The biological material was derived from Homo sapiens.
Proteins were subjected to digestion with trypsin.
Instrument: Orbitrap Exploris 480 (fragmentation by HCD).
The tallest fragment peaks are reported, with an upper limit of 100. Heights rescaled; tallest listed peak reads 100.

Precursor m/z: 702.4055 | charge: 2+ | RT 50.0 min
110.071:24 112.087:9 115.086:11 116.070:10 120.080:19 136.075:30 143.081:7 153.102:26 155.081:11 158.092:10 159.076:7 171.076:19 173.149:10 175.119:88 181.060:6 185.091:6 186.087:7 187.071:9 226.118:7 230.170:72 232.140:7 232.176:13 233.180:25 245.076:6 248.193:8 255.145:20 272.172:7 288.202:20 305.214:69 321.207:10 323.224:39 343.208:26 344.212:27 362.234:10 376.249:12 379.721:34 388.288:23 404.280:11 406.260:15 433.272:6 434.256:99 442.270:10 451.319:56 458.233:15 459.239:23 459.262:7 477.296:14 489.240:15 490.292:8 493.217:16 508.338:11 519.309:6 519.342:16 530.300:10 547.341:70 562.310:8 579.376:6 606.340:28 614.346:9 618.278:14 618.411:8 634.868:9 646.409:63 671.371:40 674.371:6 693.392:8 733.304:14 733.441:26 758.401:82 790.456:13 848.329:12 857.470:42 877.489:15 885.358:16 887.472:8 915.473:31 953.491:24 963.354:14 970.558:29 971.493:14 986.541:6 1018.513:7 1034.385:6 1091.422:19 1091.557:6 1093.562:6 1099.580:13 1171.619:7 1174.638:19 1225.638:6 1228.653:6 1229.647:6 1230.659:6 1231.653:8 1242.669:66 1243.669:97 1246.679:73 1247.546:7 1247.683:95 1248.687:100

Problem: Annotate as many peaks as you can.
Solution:
451.319	y1
614.346	y2
671.371	y3
758.401	y4
857.470	y5
970.558	y6
434.256	b1
547.341	b2
646.409	b3
733.441	b4
790.456	b5
953.491	b6
406.260	a1
519.342	a2
618.411	a3
305.214	whole tag

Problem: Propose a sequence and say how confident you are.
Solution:
  [TMTpro]-EIVSGM[Dioxidation]K[TMTpro] 0.90

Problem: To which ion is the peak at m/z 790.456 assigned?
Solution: That's b5 at m/z 790.456, in other words the first 5 residues (EIVSG), charge 1+.

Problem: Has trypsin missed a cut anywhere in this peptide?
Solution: None present.